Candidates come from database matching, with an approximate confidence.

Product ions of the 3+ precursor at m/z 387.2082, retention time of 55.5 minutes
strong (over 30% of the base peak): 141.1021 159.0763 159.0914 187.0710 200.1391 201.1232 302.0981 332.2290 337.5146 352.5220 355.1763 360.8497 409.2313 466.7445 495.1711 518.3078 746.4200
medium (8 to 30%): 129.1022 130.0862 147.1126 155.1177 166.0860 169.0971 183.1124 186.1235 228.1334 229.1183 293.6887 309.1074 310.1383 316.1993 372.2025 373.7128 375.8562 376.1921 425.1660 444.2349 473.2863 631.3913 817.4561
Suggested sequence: NLDADIWK[Carbamidomethyl]K
Confidence in the match: probable
Mods: carbamidomethylation on K8; Elemental formula: C52H82N14O16; Precursor mass error: -0.5 ppm; Bond coverage: 7 of 8; Observed mass: 1158.603 Da; Stretches of unproven order: N1-L2
Fragment annotation: y1 (147.11), y2 (332.23), y3 (518.31), y4 (631.39), y4 2+ (316.20), y5 (746.42), y5 2+ (373.71), y6 (817.46), y6 2+ (409.23), y7 2+ (466.74), b2 (228.13), y1-H2O (129.10), y1-NH3 (130.09), a2 (200.14), internal DA-CO (159.08), internal DA (187.07), internal LD-CO (201.12), internal LD (229.12), internal DAD (302.10), internal WK[Carbamidomethyl] (372.20), imm(W) (159.09)

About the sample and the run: Digestion protease: trypsin. These are HCD spectra acquired on Orbitrap Exploris 480.